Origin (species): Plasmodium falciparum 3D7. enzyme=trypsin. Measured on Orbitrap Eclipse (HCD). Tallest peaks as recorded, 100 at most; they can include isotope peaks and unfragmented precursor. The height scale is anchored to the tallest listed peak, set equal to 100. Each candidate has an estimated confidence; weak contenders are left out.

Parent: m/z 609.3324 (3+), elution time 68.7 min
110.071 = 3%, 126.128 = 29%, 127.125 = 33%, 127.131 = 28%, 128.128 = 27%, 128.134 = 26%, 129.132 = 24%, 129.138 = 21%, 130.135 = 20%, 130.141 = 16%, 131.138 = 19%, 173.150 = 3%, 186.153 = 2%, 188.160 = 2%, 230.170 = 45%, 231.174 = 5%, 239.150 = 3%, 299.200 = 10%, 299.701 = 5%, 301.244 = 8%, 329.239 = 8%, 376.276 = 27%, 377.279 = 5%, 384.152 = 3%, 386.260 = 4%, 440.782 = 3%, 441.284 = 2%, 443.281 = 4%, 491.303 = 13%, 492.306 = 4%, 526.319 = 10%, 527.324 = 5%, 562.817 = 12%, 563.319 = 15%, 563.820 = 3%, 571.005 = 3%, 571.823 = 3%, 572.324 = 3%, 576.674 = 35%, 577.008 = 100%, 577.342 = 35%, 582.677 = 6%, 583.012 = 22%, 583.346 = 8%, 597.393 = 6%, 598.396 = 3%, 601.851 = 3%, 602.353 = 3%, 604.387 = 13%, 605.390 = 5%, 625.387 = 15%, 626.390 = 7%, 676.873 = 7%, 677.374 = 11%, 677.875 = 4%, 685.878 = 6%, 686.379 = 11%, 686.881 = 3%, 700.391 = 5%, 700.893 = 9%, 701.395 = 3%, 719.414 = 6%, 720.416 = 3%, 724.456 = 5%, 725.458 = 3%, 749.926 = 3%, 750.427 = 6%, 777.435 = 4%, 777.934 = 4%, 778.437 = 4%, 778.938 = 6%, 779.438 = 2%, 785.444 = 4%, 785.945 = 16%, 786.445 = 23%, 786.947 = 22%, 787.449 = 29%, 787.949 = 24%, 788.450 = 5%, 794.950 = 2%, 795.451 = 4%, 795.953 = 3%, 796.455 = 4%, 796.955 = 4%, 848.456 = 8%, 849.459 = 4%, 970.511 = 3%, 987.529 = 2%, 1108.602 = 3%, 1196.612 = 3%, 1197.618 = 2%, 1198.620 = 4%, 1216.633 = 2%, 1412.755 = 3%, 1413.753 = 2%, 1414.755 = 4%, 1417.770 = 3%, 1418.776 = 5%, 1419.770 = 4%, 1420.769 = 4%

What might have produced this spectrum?
(tmt)-VGGT(ph)VVREDIDK(tmt)
Match confidence: very high

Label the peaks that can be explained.
126.128 reporter
127.125 reporter
127.131 reporter
128.128 reporter
128.134 reporter
129.132 reporter
129.138 reporter
130.135 reporter
130.141 reporter
131.138 reporter
230.170 intact tag
231.174 intact tag iso1
301.244 a1
329.239 b1
376.276 y1
377.279 y1 iso1
386.260 b2
440.782 b7-H3PO4 2+
441.284 b7-H3PO4 2+ iso1
443.281 b3
491.303 y2
492.306 y2 iso1
526.319 b4-H3PO4
527.324 b4-H3PO4 iso1
562.817 b9-H3PO4 2+
563.319 b9-H3PO4 2+ iso1
563.820 b9-H3PO4 2+ iso2
576.674 prec-H3PO4 3+
601.851 y8 2+
602.353 y8 2+ iso1
604.387 y3
605.390 y3 iso1
625.387 b5-H3PO4
626.390 b5-H3PO4 iso1
676.873 b11-H3PO4 2+
677.374 b11-H3PO4 2+ iso1
677.875 b11-H3PO4 2+ iso2
700.391 y11-H3PO4 2+
719.414 y4
720.416 y4 iso1
724.456 b6-H3PO4
725.458 b6-H3PO4 iso1
848.456 y5
849.459 y5 iso1
987.529 y6-NH3

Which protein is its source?
RNA helicase (PF3D7_1468700, Q8IKF0), residues 126 to 137.

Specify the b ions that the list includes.
b1, b2 and b3.